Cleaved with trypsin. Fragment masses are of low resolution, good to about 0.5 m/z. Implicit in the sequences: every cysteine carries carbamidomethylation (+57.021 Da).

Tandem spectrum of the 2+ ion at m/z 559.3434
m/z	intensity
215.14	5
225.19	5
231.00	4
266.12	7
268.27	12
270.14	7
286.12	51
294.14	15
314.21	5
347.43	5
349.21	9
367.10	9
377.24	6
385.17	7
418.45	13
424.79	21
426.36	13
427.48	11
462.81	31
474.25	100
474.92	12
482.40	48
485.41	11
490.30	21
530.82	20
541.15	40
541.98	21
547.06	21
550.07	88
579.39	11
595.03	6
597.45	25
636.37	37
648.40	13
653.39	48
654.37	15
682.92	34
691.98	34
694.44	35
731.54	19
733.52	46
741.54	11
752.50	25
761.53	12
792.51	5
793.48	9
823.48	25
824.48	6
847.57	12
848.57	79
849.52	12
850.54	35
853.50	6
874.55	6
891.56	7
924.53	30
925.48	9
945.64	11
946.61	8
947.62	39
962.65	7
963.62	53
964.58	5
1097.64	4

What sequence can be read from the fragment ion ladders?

The precursor at m/z 559.3434, charge 2+, has a neutral mass of 1116.672 Da.

y series | from C-terminus | start H2O + H+ (19.018):
y(n) 268.27: +249.25 = a gap, left open
y(n) 482.40: +214.13 = maybe D + V, or L/I + T; order not shown
y(n) 597.45: +115.05 = D
y(n) 733.52: +136.07 = a gap, left open
y(n) 848.57: +115.05 = D
y(n) 947.62: +99.05 = V
Final y -> MH+: 170.06 = maybe A + V, or G + L/I; order not shown

b series (read from the N-terminus; start 1.007, a proton):
b(n) 270.14: +269.13 = maybe L/I + R; order not shown
b(n) 385.17: +115.03 = D
b(n) 636.37: +251.20 = maybe H + N; order not shown
b(n) 850.54: +214.17 = maybe D + V, or L/I + T; order not shown
b(n) 963.62: +113.08 = L/I
Subtract the last b ion from the whole peptide (MH+, less water): 136.05 = a gap, left open

What the steps support is (170.06 Da)VD(136.07 Da)D(214.17 Da)L(136.05 Da); they leave the rest open. Leu and Ile weigh the same, so both are written L.

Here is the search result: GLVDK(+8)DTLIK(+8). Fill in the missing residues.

Gap 170.06 -> GL (170.106)
Gap 136.07 -> K(+8) (136.109)
Gap 214.17 -> TL (214.132)
Gap 136.05 -> K(+8) (136.109)
The peptide's calculated mass is 1116.673 Da.

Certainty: 99%
Labelled peaks:
| m/z | ion |
|---|---|
| 268.27 | y2 |
| 482.40 | y4 |
| 597.45 | y5 |
| 733.52 | y6 |
| 848.57 | y7 |
| 424.79 | y7++ |
| 947.62 | y8 |
| 474.25 | y8++ |
| 530.82 | y9++ |
| 270.14 | b3 |
| 385.17 | b4 |
| 636.37 | b6 |
| 850.54 | b8 |
| 963.62 | b9 |
| 579.39 | y5-H2O |
| 945.64 | b9-H2O |
| 550.07 | precursor-H2O++ |
| 849.52 | y7 M+1 |
| 964.58 | b9 M+1 |